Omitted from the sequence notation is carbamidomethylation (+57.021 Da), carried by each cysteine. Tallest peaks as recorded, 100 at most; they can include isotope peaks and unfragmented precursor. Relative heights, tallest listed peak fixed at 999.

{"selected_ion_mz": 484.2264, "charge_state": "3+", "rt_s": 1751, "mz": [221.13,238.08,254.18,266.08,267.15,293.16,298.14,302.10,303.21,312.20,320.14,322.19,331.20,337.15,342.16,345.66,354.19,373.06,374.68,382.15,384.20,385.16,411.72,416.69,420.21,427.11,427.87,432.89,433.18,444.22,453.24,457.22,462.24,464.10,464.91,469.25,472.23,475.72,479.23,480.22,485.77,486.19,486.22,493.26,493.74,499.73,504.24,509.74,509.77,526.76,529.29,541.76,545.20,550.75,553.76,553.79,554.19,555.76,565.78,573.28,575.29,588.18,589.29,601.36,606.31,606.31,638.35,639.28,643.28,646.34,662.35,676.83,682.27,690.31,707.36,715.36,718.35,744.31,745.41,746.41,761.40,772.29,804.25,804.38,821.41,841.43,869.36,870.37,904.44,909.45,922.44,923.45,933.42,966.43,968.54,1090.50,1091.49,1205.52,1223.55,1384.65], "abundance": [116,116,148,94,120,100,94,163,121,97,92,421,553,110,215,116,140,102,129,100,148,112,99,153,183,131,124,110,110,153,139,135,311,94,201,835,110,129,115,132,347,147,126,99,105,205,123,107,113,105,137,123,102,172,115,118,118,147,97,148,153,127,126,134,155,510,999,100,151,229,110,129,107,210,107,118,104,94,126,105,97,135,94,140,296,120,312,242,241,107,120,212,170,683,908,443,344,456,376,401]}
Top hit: GGLDGETNTHFFR
Assignment confidence: confident, 99%
Modifications: none; Formula: C63H91N19O21; Calculated monoisotopic mass: 1449.6637 Da; Mass error: -4.4 ppm; From protein: Type IV secretory pathway, VirB10 channel protein (CCNA_02504, A0A0H3C993); Protein positions: 289-301; Measured neutral mass: 1449.657 Da
Peak identities:
m/z 322.19: y2
m/z 469.25: y3
m/z 606.31: y4
m/z 707.36: y5
m/z 354.19: y5 2+
m/z 821.41: y6
m/z 922.44: y7
m/z 1223.55: y10
m/z 744.31: b8
m/z 589.29: y4-NH3
m/z 804.38: y6-NH3
m/z 904.44: y7-H2O
m/z 1090.50: y9-H2O
m/z 1205.52: y10-H2O
m/z 1091.49: y9-H2O isotope

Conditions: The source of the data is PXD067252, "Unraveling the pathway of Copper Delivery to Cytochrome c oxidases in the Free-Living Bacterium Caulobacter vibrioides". organism=Caulobacter vibrioides NA1000. The peptides result from digestion with trypsin. Measured on timsTOF Pro.